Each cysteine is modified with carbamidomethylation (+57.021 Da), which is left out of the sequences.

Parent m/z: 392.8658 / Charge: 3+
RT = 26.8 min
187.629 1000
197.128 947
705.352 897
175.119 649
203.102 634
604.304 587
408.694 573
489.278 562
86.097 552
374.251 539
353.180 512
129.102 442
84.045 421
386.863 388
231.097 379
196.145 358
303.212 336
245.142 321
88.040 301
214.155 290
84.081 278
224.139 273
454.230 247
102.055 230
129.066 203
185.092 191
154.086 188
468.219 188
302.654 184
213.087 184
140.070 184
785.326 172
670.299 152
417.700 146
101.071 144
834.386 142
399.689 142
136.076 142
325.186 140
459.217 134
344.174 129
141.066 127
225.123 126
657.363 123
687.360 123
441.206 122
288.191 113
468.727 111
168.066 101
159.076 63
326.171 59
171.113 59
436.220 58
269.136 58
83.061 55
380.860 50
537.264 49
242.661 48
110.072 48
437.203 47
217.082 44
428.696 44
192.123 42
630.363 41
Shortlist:
1) QLTETDDAKR (99%)
Elemental formula: C47H81N15O20
Monoisotopic mass: 1175.5782 Da
Intensity explained: 74%
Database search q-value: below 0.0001
Protein: Dipeptide/oligopeptide ABC transporter periplasmic protein (RAM_23700, A0A9R0NYY6)
Protein positions: 494-503
Measured neutral mass: 1175.576 Da
Order taken from the database: Q1-L2
Peak assignments:
mz,ion
187.629,y3++
705.352,y6
175.119,y1
203.102,internal TE-CO
604.304,y5
408.694,y7-H2O++
489.278,y4
86.097,immonium L/I
374.251,y3
353.180,y6++
84.045,immonium E-H2O
386.863,precursor-H2O+++
231.097,internal TE
303.212,y2
245.142,y4++
88.040,immonium D
214.155,a2
84.081,immonium K-NH3
224.139,b2-H2O
454.230,b4-H2O
102.055,immonium E
468.219,y8++
302.654,y5++
213.087,internal TE-H2O
785.326,b7-H2O
670.299,b6-H2O
417.700,y7++
101.071,a1
834.386,y7
325.186,b3-H2O
459.217,y8-H2O++
344.174,y6-H2O++
225.123,b2-NH3
326.171,b3-NH3
217.082,internal TD

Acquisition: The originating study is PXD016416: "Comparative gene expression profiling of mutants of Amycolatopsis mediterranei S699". Organism(s): Amycolatopsis mediterranei S699. Sample details: material: cells. The peptides result from digestion with trypsin. Source instrument: Q Exactive.